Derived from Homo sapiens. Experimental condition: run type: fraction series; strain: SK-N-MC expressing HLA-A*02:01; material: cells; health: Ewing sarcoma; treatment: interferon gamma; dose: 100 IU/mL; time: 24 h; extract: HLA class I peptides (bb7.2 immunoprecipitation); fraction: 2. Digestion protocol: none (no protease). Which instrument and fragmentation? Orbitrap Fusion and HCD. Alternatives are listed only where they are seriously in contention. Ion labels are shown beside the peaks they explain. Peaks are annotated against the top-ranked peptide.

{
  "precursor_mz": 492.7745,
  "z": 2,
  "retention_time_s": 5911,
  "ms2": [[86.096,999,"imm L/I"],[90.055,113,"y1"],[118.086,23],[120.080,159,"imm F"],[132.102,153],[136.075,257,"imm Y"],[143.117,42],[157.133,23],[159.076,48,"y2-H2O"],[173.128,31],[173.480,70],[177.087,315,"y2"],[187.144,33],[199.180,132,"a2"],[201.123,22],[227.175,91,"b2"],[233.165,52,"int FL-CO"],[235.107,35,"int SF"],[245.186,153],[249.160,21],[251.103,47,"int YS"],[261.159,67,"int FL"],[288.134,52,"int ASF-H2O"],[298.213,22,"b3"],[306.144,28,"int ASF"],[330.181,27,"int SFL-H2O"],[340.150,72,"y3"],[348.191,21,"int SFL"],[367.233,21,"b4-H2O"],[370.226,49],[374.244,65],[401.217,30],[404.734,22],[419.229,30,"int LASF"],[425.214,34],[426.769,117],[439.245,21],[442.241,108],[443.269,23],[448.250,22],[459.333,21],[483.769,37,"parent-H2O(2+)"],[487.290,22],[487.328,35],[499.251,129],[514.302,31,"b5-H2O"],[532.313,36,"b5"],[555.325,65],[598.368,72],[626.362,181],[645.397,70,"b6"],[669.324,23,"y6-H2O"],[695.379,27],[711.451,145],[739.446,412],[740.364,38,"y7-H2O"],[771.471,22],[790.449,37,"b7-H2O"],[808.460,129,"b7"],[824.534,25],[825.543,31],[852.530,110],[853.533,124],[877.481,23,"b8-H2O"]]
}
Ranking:
#1 LLASFLYSA (99%)
Modifications: none | Elemental formula: C48H73N9O13 | Backbone bonds with an ion: 6 of 8 | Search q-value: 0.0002 | Species: Homo sapiens | Neutral mass: 983.534 Da | Residues the ladder does not order: S4-F5